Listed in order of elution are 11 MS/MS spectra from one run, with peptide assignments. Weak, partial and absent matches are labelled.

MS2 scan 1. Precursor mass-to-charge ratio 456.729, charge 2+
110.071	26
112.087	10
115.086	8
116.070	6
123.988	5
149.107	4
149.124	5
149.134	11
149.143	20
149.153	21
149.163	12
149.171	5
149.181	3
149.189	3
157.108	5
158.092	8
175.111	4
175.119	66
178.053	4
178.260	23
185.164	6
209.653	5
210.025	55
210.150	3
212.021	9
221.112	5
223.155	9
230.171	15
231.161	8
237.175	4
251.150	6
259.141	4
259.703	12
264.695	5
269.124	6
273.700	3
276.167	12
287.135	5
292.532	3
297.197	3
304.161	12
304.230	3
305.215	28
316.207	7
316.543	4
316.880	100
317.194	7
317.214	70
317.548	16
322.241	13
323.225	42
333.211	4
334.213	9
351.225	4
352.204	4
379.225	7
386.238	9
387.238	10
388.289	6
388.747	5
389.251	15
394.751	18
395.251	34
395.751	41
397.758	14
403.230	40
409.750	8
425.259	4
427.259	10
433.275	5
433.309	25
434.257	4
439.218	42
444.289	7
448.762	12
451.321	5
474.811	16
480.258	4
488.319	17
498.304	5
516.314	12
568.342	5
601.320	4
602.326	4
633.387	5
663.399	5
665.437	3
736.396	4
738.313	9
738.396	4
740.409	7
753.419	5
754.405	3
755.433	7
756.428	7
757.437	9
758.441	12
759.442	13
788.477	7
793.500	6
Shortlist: unknown

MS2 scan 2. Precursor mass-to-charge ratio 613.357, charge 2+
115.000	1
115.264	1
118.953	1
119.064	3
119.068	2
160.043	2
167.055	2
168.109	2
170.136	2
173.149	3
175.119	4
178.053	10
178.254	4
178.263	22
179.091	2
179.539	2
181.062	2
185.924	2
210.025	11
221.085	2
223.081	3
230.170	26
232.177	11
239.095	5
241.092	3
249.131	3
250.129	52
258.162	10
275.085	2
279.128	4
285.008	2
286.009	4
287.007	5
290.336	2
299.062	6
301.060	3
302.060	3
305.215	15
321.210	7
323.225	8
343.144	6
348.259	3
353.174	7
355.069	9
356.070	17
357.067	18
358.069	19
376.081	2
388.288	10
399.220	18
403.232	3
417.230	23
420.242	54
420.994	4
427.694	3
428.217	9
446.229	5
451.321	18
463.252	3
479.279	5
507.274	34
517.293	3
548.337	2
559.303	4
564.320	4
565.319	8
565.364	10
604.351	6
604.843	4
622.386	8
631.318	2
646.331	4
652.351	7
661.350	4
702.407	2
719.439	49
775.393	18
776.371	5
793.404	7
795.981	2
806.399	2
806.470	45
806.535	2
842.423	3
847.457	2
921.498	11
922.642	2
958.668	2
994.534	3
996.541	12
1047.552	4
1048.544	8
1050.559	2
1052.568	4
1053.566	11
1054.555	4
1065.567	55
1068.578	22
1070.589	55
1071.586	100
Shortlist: not identified

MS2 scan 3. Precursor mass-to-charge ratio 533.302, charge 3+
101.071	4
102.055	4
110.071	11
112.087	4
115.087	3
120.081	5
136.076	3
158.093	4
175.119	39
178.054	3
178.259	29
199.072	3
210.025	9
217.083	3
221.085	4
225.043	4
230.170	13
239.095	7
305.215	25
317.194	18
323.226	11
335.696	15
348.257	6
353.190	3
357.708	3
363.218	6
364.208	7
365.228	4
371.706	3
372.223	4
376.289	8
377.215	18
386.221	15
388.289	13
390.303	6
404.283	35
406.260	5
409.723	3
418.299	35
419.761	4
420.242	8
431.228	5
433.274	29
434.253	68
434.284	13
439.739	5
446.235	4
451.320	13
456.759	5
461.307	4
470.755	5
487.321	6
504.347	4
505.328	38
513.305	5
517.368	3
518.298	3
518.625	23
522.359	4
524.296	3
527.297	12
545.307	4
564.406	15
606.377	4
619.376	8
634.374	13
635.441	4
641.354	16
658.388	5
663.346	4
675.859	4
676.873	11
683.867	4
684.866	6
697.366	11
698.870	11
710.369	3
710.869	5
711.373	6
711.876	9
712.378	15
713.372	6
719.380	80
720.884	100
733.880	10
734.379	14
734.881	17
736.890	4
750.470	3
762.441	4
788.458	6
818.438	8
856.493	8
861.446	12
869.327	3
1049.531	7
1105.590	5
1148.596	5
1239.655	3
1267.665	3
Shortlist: no peptide assigned

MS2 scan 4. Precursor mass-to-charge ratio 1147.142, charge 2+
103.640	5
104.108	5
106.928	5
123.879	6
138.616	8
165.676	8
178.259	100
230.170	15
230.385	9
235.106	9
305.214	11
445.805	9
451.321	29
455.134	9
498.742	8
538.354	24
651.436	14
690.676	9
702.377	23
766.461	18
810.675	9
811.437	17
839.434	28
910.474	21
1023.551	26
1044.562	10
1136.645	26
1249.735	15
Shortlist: no reliable match

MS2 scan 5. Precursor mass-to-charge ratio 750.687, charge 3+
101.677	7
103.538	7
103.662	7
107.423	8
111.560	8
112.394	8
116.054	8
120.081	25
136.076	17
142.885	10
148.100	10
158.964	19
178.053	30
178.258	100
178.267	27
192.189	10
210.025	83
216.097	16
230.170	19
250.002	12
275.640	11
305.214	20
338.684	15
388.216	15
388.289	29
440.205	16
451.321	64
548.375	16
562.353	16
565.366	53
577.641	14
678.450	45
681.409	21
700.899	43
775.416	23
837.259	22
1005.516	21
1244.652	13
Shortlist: no confident match

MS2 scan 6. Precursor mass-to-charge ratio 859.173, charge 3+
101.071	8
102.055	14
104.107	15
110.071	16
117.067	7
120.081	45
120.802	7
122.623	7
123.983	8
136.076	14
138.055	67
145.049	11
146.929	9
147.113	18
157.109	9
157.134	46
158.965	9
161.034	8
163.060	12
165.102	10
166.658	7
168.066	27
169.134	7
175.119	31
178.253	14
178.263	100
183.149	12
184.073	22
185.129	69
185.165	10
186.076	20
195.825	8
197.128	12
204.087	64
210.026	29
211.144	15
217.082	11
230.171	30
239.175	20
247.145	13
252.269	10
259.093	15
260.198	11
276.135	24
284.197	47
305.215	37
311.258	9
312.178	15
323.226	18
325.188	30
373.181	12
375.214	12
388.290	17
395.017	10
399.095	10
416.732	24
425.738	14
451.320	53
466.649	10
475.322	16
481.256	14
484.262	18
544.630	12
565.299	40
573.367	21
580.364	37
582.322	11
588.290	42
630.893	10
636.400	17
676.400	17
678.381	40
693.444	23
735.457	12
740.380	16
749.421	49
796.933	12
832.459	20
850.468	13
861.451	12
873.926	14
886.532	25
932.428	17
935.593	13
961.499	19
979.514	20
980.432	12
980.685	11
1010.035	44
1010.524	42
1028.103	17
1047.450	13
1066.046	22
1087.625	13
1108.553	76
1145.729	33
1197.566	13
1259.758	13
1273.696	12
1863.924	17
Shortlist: no confident match

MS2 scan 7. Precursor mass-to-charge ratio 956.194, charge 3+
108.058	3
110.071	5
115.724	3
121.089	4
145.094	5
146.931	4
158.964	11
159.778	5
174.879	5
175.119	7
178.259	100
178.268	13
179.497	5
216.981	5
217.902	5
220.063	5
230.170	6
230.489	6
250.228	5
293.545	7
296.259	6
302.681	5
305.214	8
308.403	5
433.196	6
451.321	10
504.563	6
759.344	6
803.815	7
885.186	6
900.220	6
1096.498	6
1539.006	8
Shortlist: unknown

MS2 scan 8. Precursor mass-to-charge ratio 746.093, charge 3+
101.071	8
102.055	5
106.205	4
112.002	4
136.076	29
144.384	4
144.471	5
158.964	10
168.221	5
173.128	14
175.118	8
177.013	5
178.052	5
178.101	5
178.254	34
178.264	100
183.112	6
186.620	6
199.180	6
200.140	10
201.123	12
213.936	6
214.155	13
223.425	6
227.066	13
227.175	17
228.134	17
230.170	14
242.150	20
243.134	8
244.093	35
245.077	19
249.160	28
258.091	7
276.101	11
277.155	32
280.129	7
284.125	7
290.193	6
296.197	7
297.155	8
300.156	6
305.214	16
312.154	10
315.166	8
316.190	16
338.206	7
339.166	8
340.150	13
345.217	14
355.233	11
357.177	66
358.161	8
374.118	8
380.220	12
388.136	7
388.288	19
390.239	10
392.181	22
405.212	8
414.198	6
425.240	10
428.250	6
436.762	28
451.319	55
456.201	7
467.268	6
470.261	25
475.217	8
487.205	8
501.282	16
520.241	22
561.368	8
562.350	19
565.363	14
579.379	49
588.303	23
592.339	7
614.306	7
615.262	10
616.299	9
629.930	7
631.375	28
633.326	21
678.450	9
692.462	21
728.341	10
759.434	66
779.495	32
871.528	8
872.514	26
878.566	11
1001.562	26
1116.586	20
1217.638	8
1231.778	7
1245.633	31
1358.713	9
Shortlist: none found

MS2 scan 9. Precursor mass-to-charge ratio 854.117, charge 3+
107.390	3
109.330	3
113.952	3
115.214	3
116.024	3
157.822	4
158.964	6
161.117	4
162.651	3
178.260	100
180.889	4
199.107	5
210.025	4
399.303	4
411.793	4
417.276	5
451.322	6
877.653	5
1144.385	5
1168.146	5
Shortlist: none found

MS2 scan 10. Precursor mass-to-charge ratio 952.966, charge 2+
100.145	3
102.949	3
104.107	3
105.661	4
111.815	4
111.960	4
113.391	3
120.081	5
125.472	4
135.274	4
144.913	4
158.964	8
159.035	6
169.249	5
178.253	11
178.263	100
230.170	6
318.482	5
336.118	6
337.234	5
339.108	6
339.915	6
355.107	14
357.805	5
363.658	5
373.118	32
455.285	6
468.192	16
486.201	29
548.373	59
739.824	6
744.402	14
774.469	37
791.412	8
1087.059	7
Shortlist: unassigned

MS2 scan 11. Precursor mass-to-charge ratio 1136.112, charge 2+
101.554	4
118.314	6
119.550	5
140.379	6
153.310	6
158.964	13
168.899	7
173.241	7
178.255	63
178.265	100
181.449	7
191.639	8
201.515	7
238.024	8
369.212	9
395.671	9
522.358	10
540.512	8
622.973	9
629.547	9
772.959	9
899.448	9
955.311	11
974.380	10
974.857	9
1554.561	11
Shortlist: no reliable match

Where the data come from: The origin of the sample is Mus musculus. Conditions of this sample: material: heart. Protein digestion was performed with trypsin. Instrument: Orbitrap Fusion Lumos, HCD.